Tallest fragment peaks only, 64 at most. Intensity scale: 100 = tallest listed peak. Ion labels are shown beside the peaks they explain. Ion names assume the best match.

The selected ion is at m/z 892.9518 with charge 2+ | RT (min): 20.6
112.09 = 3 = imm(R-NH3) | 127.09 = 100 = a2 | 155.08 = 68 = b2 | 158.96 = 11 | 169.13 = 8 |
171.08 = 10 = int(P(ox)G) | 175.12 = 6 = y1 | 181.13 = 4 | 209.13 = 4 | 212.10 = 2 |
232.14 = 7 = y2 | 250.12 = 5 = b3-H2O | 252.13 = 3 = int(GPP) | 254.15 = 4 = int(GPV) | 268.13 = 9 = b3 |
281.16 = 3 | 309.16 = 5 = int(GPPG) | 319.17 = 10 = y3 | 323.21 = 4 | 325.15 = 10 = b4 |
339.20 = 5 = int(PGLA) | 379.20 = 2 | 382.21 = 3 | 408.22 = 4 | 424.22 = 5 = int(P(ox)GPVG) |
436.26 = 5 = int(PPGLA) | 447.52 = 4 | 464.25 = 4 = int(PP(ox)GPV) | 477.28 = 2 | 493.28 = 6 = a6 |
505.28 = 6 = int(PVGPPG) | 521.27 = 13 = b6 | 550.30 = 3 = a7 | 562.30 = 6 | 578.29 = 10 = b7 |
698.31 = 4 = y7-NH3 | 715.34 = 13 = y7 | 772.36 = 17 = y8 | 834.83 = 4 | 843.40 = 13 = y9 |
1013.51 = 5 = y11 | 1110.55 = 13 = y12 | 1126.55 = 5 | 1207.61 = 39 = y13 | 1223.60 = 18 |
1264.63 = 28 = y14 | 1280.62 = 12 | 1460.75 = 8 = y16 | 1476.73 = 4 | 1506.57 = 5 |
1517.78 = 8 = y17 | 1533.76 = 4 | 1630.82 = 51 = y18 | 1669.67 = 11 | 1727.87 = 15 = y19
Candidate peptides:
1) GPP(ox)GPVGPPGLAGPP(ox)GESGR - 65%

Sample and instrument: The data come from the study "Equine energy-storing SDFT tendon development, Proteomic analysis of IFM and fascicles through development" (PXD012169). Sample source (organism): Equus caballus. Sample details: material: superficial digital flexor tendon interfascicular matrix; time: foetus (6-9 months gestation). Digestion protease: trypsin. Mass spectrometer used: Q Exactive.